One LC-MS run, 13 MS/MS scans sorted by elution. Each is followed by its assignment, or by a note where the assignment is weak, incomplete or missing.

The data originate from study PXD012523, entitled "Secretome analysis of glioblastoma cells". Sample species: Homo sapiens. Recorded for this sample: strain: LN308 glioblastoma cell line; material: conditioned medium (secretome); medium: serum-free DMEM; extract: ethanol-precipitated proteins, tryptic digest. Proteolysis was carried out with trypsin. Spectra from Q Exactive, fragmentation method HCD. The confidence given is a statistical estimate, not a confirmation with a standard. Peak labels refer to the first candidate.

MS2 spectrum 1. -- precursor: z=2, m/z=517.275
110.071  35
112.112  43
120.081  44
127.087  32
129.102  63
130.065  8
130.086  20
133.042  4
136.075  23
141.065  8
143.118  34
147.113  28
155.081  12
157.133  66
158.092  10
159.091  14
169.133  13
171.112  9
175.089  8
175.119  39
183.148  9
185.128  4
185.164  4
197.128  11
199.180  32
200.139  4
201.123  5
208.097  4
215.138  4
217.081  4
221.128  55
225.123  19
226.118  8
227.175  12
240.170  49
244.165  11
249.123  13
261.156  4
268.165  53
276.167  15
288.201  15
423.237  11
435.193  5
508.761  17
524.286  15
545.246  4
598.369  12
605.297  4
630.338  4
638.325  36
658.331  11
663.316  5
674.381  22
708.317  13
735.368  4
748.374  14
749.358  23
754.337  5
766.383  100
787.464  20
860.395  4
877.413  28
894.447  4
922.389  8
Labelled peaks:
766.383,y6
221.128,internal TF-CO
268.165,b2
240.170,a2
120.081,immonium F
112.112,a1
175.119,y1
638.325,y5
877.413,y7-NH3
749.358,y6-NH3
508.761,precursor-NH3++
276.167,y2
524.286,y4
748.374,y6-H2O
249.123,internal TF
423.237,y3
158.092,y1-NH3
894.447,y7
Rank 1: [+26.0157]-IQQNTFTR (fairly confident, 85%); else anything else (doubtful, 15%)

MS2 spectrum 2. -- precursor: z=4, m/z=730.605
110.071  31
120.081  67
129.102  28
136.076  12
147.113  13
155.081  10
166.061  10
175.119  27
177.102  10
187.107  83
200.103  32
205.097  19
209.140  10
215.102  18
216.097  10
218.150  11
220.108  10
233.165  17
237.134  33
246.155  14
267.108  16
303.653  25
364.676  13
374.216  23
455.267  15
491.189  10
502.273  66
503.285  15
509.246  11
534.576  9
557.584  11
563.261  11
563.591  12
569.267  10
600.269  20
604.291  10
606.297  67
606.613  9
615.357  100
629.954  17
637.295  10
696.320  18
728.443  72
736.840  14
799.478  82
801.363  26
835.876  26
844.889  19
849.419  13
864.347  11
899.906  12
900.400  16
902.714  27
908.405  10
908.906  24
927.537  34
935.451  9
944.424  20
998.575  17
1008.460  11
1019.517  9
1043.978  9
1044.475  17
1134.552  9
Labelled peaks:
615.357,y5
799.478,y7
728.443,y6
120.081,immonium F
502.273,y4
927.537,y8
175.119,y1
374.216,y3
205.097,b2
998.575,y9
246.155,y2
216.097,internal AGS
177.102,a2
491.189,b6
Rank 1: FGGGGDAGSK[+57.0215]GPM[+15.9949]VSAQESQAQAILQQAR (doubtful, 15%); else FGGGGDAGSKGPM[+15.9949]VSAQE[+57.0215]SQAQAILQQAR (doubtful, 5%); else [+57.0215]-FGGGGDAGSKGPM[+15.9949]VSAQESQAQAILQQAR (doubtful, 5%); else anything else (leaning, 75%)
Positional isomers that this scan does not fully resolve.

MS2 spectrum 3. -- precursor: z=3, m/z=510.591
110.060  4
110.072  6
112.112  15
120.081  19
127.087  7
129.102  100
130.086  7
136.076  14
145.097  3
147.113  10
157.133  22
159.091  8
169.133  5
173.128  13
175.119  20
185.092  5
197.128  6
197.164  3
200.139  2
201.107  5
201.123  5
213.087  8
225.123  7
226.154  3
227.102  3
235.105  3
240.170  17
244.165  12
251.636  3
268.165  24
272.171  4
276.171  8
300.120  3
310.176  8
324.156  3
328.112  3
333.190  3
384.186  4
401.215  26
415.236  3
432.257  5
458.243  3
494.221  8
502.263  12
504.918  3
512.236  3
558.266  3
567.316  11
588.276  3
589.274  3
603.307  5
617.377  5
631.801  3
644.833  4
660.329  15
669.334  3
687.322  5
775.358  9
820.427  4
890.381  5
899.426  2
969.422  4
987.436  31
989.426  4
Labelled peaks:
987.436,y9
401.215,y3
268.165,b2
175.119,y1
120.081,immonium F
240.170,a2
112.112,a1
660.329,y6
502.263,y4
775.358,y7
276.171,internal FK
494.221,y9++
213.087,internal PD
185.092,internal PD-CO
890.381,y8
603.307,y5
687.322,y12-NH3++
272.171,b4++
384.186,y3-NH3
969.422,y9-H2O
504.918,precursor-NH3+++
558.266,y10++
226.154,internal KP
631.801,y11++
415.236,b3
328.112,internal PDD
227.102,internal PE
251.636,y4++
Rank 1: [+26.0157]-IQFKPDDGTTPER (fairly confident, 90%)

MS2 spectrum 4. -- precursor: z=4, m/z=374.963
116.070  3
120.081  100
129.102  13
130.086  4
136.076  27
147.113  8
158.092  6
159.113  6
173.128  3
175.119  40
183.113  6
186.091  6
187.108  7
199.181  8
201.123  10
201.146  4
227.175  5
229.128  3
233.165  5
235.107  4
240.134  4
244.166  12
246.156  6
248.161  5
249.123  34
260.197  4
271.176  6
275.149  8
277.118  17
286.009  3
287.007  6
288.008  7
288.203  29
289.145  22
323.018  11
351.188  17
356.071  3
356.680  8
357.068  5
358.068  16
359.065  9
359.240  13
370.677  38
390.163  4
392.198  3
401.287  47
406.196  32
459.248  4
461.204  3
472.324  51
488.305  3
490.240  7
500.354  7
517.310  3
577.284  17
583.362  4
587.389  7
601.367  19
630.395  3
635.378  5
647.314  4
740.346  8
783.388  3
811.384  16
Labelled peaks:
401.287,y3
175.119,y1
370.677,b5++
406.196,b6++
288.203,y2
136.076,immonium Y
289.145,b4++
351.188,b2
577.284,b4
811.384,b6
199.181,internal LL-CO
740.346,b5
187.108,internal VS
587.389,y5
500.354,y4
490.240,b8-H2O++
159.113,internal VS-CO
158.092,y1-NH3
271.176,y2-NH3
227.175,internal LL
390.163,internal PEY
235.107,internal YA
201.146,y3++
783.388,a6
461.204,internal PEYA
Rank 1: [+57.0215]-RHPEYAVSVLLR (tentative, 55%); else RH[+57.0215]PEYAVSVLLR (doubtful, 20%); else anything else (doubtful, 25%)
Positional isomers that this scan does not fully resolve.

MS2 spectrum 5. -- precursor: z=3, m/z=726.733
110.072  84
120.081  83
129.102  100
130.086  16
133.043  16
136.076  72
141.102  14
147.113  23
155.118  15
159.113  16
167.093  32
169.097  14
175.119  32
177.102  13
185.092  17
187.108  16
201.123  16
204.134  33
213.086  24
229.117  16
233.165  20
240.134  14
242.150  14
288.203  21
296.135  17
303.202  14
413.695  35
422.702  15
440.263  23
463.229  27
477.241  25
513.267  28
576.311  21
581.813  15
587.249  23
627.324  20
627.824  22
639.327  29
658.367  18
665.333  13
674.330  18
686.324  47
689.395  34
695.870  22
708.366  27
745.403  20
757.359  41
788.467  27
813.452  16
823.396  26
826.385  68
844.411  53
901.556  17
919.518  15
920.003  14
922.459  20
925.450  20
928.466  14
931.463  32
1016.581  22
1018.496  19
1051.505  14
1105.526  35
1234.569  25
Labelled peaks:
110.072,immonium H
689.395,y7
175.119,y1
639.327,b11++
788.467,y8
477.241,y5
213.086,b2
695.870,b12++
1016.581,y10
576.311,y6
745.403,b13++
185.092,a2
901.556,y9
919.518,y17++
581.813,b10++
Rank 1: [+26.0157]-DAKLDKSQIHDIVLVGGSTR (doubtful, 35%); else anything else (leaning, 65%)

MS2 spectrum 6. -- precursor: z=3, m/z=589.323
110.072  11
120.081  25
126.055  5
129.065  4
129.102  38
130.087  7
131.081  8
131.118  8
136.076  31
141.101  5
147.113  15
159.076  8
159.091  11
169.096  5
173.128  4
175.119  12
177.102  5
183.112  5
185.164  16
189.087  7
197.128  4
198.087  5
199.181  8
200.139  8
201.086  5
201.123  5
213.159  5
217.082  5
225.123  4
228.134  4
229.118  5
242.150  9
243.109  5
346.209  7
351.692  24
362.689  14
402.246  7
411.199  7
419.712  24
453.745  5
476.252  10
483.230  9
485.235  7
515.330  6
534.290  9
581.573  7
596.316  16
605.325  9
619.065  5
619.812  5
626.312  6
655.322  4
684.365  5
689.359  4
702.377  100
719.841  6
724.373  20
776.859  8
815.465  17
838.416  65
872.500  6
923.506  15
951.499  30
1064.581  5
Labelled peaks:
702.377,y8
838.416,b8
129.102,y1-H2O
951.499,b9
351.692,y8++
419.712,b8++
724.373,b7
815.465,y9
596.316,b6
147.113,y1
923.506,a9
362.689,b7++
476.252,b9++
534.290,y6
242.150,internal LQ
483.230,b5
605.325,y7
159.076,internal AS
200.139,y2-H2O
131.081,internal AS-CO
346.209,y4
485.235,internal PASTGA
189.087,internal ST
411.199,b8-NH3++
130.087,y1-NH3
1064.581,b10
243.109,internal QN
169.096,internal PA
201.123,y2-NH3
198.087,b4-NH3++
141.101,internal PA-CO
684.365,y8-H2O
228.134,internal NI
129.065,internal GA
Rank 1: [+26.0157]-DGRGALQNIIPASTGAAK (tentative, 55%); else anything else (tentative, 45%)

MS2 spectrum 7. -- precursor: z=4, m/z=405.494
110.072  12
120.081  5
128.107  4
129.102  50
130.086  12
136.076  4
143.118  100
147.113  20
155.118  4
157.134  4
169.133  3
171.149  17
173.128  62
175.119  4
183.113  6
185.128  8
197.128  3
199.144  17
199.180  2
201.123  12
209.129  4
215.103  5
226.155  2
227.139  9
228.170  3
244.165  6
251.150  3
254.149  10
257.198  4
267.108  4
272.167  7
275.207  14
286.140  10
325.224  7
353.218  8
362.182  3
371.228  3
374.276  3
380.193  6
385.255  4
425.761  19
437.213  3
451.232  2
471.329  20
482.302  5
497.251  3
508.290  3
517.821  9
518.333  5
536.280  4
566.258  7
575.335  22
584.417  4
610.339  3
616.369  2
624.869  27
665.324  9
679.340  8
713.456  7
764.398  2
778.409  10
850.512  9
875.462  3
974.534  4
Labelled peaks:
143.118,a1
173.128,internal TV-CO
129.102,y1-H2O
624.869,y11++
575.335,y10++
471.329,y4
147.113,y1
425.761,y7++
171.149,internal VV-CO
199.144,internal VV
275.207,y2
110.072,immonium H
130.086,y1-NH3
201.123,internal TV
254.149,b2-H2O
286.140,internal VDA
850.512,y7
517.821,y9++
353.218,b3-H2O
185.128,internal AL
713.456,y6
325.224,internal PVK
380.193,internal LHE
244.165,a2
183.113,internal TV-H2O
482.302,y8++
215.103,internal VD
267.108,internal HE
584.417,y5
257.198,y2-H2O
157.134,internal AL-CO
437.213,internal DALH
197.128,internal PV
169.133,internal PV-CO
371.228,b3
374.276,y3
251.150,internal LH
362.182,internal LHE-H2O
228.170,internal VK
451.232,internal ALHE
Rank 1: [+57.0215]-ITVVDALHEIPVKK (leaning, 70%); else anything else (doubtful, 30%)

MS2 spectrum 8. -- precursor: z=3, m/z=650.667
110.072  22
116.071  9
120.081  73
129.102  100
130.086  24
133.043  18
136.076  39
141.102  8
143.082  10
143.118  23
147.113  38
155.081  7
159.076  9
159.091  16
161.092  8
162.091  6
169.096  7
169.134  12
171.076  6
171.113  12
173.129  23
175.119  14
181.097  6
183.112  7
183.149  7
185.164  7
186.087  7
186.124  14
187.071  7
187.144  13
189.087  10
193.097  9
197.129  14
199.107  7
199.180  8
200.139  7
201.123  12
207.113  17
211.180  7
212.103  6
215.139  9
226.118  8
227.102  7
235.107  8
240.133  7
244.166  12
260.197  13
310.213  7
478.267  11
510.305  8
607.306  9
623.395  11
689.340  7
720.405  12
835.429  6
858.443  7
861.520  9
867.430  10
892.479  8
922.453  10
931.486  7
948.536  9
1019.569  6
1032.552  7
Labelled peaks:
129.102,y1-H2O
147.113,y1
130.086,y1-NH3
133.043,immonium C(cam)
260.197,y2
720.405,y6
623.395,b6
478.267,y4
867.430,y7
607.306,y5
510.305,b5
186.087,b2
931.486,y8-CH4SO
Rank 1: [+57.0215]-AGKPVIC[+57.0215]ATQM[+15.9949]LESMIK (leaning, 70%); else anything else (doubtful, 30%)

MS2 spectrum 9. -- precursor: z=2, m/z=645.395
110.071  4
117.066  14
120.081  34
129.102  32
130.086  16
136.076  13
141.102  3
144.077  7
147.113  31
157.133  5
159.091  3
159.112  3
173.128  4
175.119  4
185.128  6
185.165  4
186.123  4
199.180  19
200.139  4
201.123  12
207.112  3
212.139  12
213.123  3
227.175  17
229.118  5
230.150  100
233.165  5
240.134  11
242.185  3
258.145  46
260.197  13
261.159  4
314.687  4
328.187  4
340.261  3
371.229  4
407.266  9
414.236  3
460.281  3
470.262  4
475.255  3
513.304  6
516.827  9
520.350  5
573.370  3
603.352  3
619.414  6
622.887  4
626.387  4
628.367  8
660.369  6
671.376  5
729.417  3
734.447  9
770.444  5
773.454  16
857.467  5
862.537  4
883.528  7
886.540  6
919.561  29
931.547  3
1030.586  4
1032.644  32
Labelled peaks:
230.150,a2
258.145,b2
120.081,immonium F
129.102,y1-H2O
1032.644,y9
147.113,y1
919.561,y8
199.180,internal LL-CO
227.175,internal LL
130.086,y1-NH3
117.066,a1
260.197,y2
240.134,b2-H2O
407.266,y3
516.827,y9++
734.447,y6
883.528,b8
619.414,y5
520.350,y4
671.376,b6
770.444,b7
233.165,internal LF-CO
186.123,internal GK
1030.586,b9
328.187,internal DVL
862.537,y7
371.229,b3
261.159,internal LF
414.236,internal LGKD
460.281,y8++
242.185,y2-H2O
573.370,y10++
475.255,internal DVLF
Rank 1: [+57.0215]-SLLGKDVLFLK (leaning, 80%); else anything else (doubtful, 20%)

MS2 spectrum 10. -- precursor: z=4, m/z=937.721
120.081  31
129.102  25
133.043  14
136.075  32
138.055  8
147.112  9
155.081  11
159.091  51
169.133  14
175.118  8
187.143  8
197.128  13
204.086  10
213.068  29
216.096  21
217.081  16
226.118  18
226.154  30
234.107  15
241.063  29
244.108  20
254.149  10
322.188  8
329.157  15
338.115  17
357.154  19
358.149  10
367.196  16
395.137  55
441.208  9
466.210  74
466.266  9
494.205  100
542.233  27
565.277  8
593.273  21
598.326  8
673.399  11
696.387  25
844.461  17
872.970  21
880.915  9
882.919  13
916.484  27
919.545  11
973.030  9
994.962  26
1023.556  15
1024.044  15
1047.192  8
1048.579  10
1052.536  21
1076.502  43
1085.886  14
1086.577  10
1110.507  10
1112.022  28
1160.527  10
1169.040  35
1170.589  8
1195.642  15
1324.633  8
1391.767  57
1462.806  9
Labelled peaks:
494.205,b5
466.210,a5
1391.767,y11
395.137,b4
120.081,immonium F
213.068,a2
241.063,b2
916.484,y16++
696.387,y11++
129.102,y1-H2O
1052.536,y28+++
872.970,y15++
593.273,b6
226.118,internal PQ
338.115,b3
844.461,y14++
217.081,internal DT
1195.642,y9
1023.556,y18++
133.043,immonium C(cam)
169.133,internal VP-CO
197.128,internal VP
155.081,internal PG
919.545,y7
673.399,y5
254.149,internal PGV
1048.579,y8
1462.806,y12
973.030,y17++
147.112,y1
565.277,a6
598.326,y9++
Rank 1: C[+39.9949]PPGVVPAC[+57.0215]HNSKDTVTISGPQAPVFEFVEQLRK (leaning, 75%); else anything else (doubtful, 25%)

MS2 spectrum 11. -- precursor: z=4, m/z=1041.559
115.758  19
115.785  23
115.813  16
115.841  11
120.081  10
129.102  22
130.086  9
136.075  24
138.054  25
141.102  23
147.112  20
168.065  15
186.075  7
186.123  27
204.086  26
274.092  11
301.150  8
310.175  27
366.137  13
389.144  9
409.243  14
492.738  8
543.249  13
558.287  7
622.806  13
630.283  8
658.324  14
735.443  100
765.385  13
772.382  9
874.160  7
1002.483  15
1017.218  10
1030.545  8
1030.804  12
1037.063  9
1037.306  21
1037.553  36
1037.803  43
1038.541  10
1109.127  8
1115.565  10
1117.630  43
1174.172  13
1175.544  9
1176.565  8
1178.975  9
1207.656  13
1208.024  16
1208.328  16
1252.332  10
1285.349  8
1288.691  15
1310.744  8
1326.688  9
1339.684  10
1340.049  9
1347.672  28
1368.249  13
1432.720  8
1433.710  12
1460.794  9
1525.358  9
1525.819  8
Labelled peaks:
735.443,y12++
1117.630,y19++
1037.803,precursor-NH3++++ 13C2
1037.553,precursor-NH3++++ 13C
1347.672,b25++
310.175,y2
136.075,immonium Y
129.102,y1-H2O
1037.306,precursor-NH3++++
147.112,y1
1002.483,b10
409.243,y3
658.324,b13++
1368.249,y23++
543.249,b5
622.806,b12++
1174.172,y20++
1207.656,y32+++
1252.332,b34+++
1115.565,b11
130.086,y1-NH3
1326.688,y36+++
772.382,b15++
1037.063,precursor-H2O++++
630.283,b6
301.150,b2
492.738,b10-H2O++
1285.349,b35+++
1109.127,y19-NH3++
558.287,b11++
874.160,y22+++
Rank 1: K[+57.0215]DGNASGTTLLEALDC[+57.0215]ILPPTRPTDKPLRLPLQDVYK (doubtful, 25%); else [+57.0215]-KDGNASGTTLLEALDC[+57.0215]ILPPTRPTDKPLRLPLQDVYK (doubtful, 15%); else anything else (tentative, 60%)
Positional isomers that this scan does not fully resolve.

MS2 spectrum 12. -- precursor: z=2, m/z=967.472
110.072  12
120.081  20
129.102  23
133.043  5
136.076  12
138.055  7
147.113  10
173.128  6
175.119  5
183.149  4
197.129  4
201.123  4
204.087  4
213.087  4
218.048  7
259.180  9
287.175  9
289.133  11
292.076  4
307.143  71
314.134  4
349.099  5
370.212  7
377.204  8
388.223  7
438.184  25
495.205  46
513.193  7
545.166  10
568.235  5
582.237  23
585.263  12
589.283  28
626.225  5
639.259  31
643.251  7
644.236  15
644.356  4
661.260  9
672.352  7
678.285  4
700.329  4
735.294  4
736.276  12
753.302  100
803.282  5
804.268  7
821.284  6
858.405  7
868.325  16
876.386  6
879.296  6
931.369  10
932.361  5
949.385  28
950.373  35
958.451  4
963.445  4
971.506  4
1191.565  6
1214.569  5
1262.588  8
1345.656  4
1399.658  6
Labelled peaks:
589.283,y5
129.102,y1-H2O
120.081,immonium F
110.072,immonium H
147.113,y1
287.175,b2
259.180,a2
1262.588,y11
377.204,y3
388.223,b3
370.212,b3-H2O
858.405,b7
672.352,b5
1191.565,y10
1399.658,y12
133.043,immonium C(cam)
1214.569,b10-H2O
963.445,y8
700.329,y12++
1345.656,b11
314.134,internal PDT
971.506,b8
644.356,a5
958.451,precursor-H2O++
Rank 1: [+26.0157]-LFTFHADIC[+57.0215]TLPDTEK (leaning, 75%); else anything else (doubtful, 25%)

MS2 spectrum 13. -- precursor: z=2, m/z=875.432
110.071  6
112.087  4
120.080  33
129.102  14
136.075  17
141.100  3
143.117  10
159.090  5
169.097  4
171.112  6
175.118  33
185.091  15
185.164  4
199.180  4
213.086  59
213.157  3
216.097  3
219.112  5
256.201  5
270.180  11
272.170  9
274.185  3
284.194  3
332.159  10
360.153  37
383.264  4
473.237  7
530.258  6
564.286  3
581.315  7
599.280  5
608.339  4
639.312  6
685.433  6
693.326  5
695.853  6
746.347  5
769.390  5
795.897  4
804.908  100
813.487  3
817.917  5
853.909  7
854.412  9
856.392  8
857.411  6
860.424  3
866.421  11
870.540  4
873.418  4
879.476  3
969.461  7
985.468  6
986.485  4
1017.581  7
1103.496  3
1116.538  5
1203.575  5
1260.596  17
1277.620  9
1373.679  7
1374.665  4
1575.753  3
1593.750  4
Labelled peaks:
804.908,y13++
213.086,b2
360.153,b3
175.118,y1
120.080,immonium F
1260.596,y10-NH3
136.075,immonium Y
185.091,a2
866.421,precursor-H2O++
332.159,a3
143.117,internal LG-CO
1277.620,y10
856.392,y6-NH3
473.237,b4
1373.679,y11-NH3
581.315,y4
530.258,b5
695.853,y11++
639.312,y10++
171.112,internal LG
1203.575,y9-NH3
769.390,y12++
599.280,b6-H2O
693.326,y5-NH3
1116.538,y8-NH3
746.347,b7-H2O
219.112,internal AF
795.897,y13-H2O++
873.418,y6
112.087,immonium R-NH3
564.286,y4-NH3
Rank 1: [+26.0157]-DAFLGSFLYEYSRR (fairly confident, 90%)